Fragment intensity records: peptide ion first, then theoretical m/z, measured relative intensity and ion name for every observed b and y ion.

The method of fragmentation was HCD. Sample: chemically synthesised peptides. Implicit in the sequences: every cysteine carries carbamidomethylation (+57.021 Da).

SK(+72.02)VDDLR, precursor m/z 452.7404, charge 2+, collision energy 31
175.12	14	y1
288.16	55	b2
288.20	79	y2
309.17	1	y5^2
387.22	8	b3
403.23	12	y3
409.22	8	y6^2
518.26	31	y4
617.28	2	b5
617.33	100	y5
730.36	1	b6
817.44	3	y6

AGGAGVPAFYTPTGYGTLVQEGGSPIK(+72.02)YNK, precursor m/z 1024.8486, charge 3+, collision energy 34
129.07	6	b2
147.11	18	y1
186.09	21	b3
257.12	14	b4
261.16	55	y2
314.15	79	b5
413.21	81	b6
417.74	8	y6^2
424.22	63	y3
461.26	3	y7^2
581.30	7	b8
624.34	86	y4
728.37	9	b9
737.42	4	y5
834.47	100	y6
891.44	12	b10
921.50	19	y7
978.53	31	y8
992.48	15	b11
1035.55	93	y9
1041.03	4	y19^2
1164.59	45	y10
1247.61	9	b14
1292.65	38	y11
1391.72	30	y12
1504.80	6	y13
1605.85	3	y14
1662.87	8	y15
1882.95	4	y17

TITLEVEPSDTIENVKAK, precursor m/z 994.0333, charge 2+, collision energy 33
147.11	2	y1
215.14	60	b2
218.15	6	y2
316.19	34	b3
346.24	12	y3
429.27	7	b4
445.31	6	y4
558.31	13	b5
559.36	14	y5
601.32	8	y11^2
657.38	3	b6
688.40	13	y6
801.48	4	y7
902.53	12	y8
1017.56	3	y9
1085.54	1	b10
1104.59	5	y10
1186.58	1	b11
1201.64	100	y11
1330.68	29	y12
1429.75	23	y13
1542.75	2	b14
1558.80	20	y14
1671.88	3	y15
1772.93	3	y16

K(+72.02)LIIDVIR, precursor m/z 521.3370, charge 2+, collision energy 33
175.12	18	y1
288.20	5	y2
314.21	24	b2
387.27	19	y3
427.29	14	b3
502.30	17	y4
540.38	1	b4
615.38	43	y5
728.47	100	y6
841.55	26	y7

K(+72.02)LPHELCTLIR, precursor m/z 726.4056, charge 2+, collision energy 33
175.12	100	y1
288.20	23	y2
314.21	78	b2
401.29	17	y3
411.26	19	b3
502.33	35	y4
548.32	15	b4
662.37	13	y5
677.36	30	b5

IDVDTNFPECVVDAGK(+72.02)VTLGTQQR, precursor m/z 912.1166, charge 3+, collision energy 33
175.12	34	y1
229.12	20	b2
303.18	10	y2
328.19	6	b3
431.24	13	y3
443.21	3	b4
532.28	16	y4
544.26	4	b5
589.31	82	y5
658.30	8	b6
702.39	29	y6
803.44	100	y7
805.37	24	b7
902.43	2	b8
902.51	69	y8
1039.02	9	y18^2
1102.62	10	y9
1159.64	39	y10
1230.68	17	y11
1345.71	23	y12
1444.78	13	y13
1543.84	3	y14

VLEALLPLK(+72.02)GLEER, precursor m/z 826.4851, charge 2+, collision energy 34
175.12	10	y1
213.16	11	b2
304.16	5	y2
342.20	7	b3
413.24	15	b4
433.20	2	y3
507.28	6	y8^2
526.32	8	b5
563.83	2	y9^2
603.31	6	y5
639.41	1	b6
803.43	4	y6
916.51	2	y7
1013.56	100	y8
1126.65	24	y9
1239.73	9	y10
1310.77	7	y11
1439.81	5	y12

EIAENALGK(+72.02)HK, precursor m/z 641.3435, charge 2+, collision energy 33
147.11	11	y1
243.13	39	b2
284.17	41	y2
314.17	14	b3
327.70	1	y5^2
363.22	2	y6^2
420.24	11	y7^2
443.21	3	b4
484.29	14	y3
484.76	10	y8^2
520.28	31	y9^2
541.31	69	y4
557.26	2	b5
576.82	5	y10^2
628.29	6	b6
654.39	51	y5
725.43	41	y6
839.47	65	y7
968.52	41	y8
1039.55	100	y9
1135.57	2	b10